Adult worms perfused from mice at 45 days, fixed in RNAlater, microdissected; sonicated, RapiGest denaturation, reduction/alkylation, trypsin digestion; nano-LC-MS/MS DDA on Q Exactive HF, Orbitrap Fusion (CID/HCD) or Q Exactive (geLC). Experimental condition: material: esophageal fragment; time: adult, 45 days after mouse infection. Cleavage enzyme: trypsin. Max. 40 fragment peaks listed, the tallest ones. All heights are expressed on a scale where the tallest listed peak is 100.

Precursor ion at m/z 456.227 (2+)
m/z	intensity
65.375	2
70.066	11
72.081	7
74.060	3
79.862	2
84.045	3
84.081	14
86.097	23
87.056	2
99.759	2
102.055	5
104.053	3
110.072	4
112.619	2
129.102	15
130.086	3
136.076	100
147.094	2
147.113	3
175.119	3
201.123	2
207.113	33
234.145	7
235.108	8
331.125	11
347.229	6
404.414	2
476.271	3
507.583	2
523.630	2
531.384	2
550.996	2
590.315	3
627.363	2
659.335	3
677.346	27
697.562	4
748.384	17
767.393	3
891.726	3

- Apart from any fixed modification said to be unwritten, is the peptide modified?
  No.

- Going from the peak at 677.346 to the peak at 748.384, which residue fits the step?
  They sit 71.038 apart, and that matches alanine (A) (residue mass 71.037).

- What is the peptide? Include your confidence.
  YASNELSK
Match confidence: 99%
Other contenders: nothing close

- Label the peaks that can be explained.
  136.08 (Imm-Y), 207.11 (a(2)), 677.35 (y(6)), 86.10 (Imm-L/I), 748.38 (y(7)), 129.10 (y(1)-H2O), 84.08 (Imm-K-NH3), 331.13 (int. SNE), 235.11 (b(2)), 234.15 (y(2)), 347.23 (y(3)), 102.06 (Imm-E), 476.27 (y(4)), 147.11 (y(1)), 84.05 (Imm-E-H2O), 659.34 (y(6)-H2O), 130.09 (y(1)-NH3), 590.32 (y(5)), 87.06 (Imm-N), 201.12 (int. LS)

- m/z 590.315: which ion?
  At m/z 590.315 the ion is y(5), which denotes the last 5 residues (NELSK), charge 1+.

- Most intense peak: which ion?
  You are looking at Imm-Y at m/z 136.076, which corresponds to the immonium ion of tyrosine.

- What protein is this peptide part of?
  glutamate synthase (NADH) (A0A3Q0KL96), residues 181 to 188.

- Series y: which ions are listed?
  y1, y2, y3, y4, y5, y6 and y7.